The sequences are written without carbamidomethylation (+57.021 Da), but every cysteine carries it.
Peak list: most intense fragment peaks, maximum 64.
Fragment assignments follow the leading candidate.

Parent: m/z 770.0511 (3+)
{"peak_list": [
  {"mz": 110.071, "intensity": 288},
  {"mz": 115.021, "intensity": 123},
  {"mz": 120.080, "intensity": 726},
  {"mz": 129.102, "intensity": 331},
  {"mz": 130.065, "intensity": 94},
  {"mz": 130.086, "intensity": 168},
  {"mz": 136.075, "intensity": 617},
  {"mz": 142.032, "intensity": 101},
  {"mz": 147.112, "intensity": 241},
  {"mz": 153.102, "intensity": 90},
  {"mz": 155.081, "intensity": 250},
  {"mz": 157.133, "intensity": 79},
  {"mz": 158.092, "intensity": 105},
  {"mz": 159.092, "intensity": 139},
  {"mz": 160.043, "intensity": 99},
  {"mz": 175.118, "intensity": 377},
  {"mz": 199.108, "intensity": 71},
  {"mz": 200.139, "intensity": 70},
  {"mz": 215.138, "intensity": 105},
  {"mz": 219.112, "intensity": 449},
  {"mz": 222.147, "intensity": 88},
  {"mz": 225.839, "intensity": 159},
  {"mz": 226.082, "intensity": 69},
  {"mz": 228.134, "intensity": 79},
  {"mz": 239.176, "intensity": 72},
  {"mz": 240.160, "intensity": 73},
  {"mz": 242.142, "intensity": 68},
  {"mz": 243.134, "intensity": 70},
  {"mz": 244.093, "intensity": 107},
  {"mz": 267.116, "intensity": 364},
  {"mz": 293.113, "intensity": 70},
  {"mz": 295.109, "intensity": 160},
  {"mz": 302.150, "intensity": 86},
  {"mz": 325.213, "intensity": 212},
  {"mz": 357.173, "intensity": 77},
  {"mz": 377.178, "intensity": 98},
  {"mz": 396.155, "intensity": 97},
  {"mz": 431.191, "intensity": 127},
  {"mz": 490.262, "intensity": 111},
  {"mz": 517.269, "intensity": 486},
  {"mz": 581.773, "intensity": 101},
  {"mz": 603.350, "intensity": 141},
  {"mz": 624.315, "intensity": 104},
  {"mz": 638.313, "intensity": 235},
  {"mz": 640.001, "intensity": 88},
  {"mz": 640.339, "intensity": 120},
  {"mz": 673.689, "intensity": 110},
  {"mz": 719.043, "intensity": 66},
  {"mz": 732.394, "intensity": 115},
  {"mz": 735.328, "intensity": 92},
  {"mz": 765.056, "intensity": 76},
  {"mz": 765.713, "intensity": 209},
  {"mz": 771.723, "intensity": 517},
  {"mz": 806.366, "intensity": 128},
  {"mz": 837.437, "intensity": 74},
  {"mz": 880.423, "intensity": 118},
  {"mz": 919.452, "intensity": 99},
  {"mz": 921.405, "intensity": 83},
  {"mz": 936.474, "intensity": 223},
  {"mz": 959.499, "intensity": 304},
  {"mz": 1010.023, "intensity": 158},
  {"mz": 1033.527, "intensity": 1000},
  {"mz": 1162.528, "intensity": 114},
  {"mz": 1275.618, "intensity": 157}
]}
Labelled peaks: 120.08 is imm F, 158.09 is y1-NH3, 175.12 is y1, 302.15 is int(PGF), 377.18 is y3, 431.19 is int(PGFE), 490.26 is y4, 517.27 is y9++, 581.77 is b11++, 603.35 is y5, 638.31 is b12++, 732.39 is y6, 735.33 is b7, 806.37 is b8, 919.45 is b9, 936.47 is y8, 1033.53 is y9, 1162.53 is b11, 1275.62 is b12
Best hit: GKDSEFAAIENLPGFELLSDR
ID confidence: almost certain
Calculated monoisotopic mass: 2307.1383 Da
Share of listed intensity explained: 39%
Cleavages seen: 11 of 20
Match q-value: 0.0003
Source protein: Transcriptional adapter 2-beta (TADA2B, Q86TJ2)
Position in protein: 334-354
Taxon: Homo sapiens
Observed mass: 2307.131 Da
Cleavage: one end was not made by the enzyme
Residues the ladder does not order: G1-A7, E10-N11, G14-F15, S19-D20

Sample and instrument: The analysed material came from Homo sapiens. Sample conditions: strain: Expi293F; material: purified recombinant PBAF complex bound to acetylated nucleosome; treatment: DSS cross-linking with ADP-BeF3. Proteins were digested with trypsin. Instrument: Q Exactive, HCD.